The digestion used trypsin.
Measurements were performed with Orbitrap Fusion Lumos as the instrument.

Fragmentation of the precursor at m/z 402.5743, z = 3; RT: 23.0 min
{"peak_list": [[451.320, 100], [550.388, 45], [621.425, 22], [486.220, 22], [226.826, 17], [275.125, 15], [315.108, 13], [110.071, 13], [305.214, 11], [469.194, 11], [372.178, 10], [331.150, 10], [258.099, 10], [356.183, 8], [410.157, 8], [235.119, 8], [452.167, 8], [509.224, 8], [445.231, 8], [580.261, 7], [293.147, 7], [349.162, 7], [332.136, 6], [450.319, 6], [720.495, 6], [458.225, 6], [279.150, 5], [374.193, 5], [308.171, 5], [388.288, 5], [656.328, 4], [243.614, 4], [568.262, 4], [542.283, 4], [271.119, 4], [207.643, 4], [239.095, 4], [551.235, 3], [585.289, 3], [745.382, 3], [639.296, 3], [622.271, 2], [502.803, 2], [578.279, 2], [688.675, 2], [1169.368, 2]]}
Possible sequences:
1. NPHHVAVK[+304.2071] [firm, 99%]
Cleavages seen: 5 of 7
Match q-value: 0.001
Protein match: Long-chain fatty-acid-CoA ligase (Bd3149, Q6MIK6)
Protein's organism: Bdellovibrio bacteriovorus
Measured neutral mass: 1204.701 Da
Fragment annotation: 110.071: imm. H; 235.119: internal-PH; 243.614: b4^2+; 275.125: internal-HH; 293.147: b5^2+; 305.214: cleaved tag; 308.171: internal-HVA; 331.150: b3-18; 332.136: b3-17; 349.162: b3; 372.178: internal-PHH; 374.193: internal-HHV; 445.231: internal-HHVA; 451.320: y1; 458.225: a4; 469.194: b4-17; 486.220: b4; 542.283: internal-PHHVA; 550.388: y2; 568.262: b5-17; 585.289: b5; 621.425: y3; 639.296: b6-17; 656.328: b6; 720.495: y4